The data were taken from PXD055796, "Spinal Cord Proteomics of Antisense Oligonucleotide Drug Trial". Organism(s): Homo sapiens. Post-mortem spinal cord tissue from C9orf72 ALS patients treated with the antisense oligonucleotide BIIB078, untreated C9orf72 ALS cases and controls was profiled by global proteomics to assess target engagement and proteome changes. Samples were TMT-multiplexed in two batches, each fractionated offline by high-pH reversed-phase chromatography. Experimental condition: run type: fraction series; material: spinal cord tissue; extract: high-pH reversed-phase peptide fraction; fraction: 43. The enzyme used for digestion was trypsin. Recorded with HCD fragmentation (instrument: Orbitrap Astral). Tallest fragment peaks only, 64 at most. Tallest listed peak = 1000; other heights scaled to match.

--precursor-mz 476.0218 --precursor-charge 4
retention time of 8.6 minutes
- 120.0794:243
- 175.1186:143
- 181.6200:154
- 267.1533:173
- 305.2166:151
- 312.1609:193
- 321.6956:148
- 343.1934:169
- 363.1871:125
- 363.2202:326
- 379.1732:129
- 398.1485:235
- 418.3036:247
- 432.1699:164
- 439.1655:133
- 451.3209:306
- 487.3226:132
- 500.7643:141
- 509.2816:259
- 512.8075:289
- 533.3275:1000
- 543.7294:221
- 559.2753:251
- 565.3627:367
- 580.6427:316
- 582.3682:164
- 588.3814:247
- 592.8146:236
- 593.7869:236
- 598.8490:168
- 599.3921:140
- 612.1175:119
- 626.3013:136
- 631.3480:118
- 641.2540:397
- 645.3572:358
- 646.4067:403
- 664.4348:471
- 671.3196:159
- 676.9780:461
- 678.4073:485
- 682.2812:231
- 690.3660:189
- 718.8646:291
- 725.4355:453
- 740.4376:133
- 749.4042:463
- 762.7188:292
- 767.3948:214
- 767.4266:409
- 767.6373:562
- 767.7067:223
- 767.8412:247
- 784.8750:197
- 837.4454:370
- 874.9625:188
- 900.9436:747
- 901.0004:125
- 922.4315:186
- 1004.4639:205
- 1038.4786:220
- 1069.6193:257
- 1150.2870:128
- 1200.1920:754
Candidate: [+304.2071]-LDIAC[+57.0215]WIHHK[+304.2071] (prob. 0.99)
Formula: C75[13C]14H139N19[15N]4O20S
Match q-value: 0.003
Protein's organism: Homo sapiens
Neutral mass: 1900.058 Da
Cleavage: one end was not made by the enzyme
Residues whose order the peaks leave open: W6-I7
Peaks accounted for: [(451.3209, "y1"), (588.3814, "y2"), (725.4355, "y3"), (363.2202, "y3(2+)"), (512.8075, "y5(2+)"), (592.8146, "y6(2+)"), (418.3036, "b1"), (533.3275, "b2"), (646.4067, "b3"), (305.2166, "whole tag")]